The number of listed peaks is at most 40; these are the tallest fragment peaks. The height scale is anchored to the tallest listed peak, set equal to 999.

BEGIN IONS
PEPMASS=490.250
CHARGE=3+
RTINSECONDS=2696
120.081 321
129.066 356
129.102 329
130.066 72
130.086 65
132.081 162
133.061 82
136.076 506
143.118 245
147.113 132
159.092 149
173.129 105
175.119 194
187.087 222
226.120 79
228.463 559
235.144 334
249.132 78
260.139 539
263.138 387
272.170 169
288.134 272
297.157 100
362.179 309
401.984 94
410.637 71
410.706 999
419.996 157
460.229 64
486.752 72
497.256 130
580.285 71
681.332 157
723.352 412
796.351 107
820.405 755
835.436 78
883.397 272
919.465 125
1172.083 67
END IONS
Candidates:
* TWYVVPPEHGQR - 99%
Modified residues: none | Molecular formula: C68H97N19O18 | Monoisotopic mass: 1467.7259 Da | Explained intensity: 55% | Backbone bonds with an ion: 6 of 11 | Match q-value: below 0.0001 | Neutral mass: 1467.728 Da
Ions assigned: 175.119 y1; 497.256 y4; 249.132 y4++; 723.352 y6; 362.179 y6++; 820.405 y7; 410.706 y7++; 919.465 y8; 288.134 b2; 260.139 a2; 235.144 internal-YV-CO; 263.138 internal-YV; 136.076 Imm-Y; 159.092 Imm-W

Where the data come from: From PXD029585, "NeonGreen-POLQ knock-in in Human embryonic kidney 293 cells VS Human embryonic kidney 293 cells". Derived from Homo sapiens. Recorded for this sample: strain: HEK-293T; material: nuclear extract; extract: mNeonGreen-Trap immunoprecipitation. The digest was prepared with trypsin. Spectra were recorded on Orbitrap Exploris 480 using HCD fragmentation.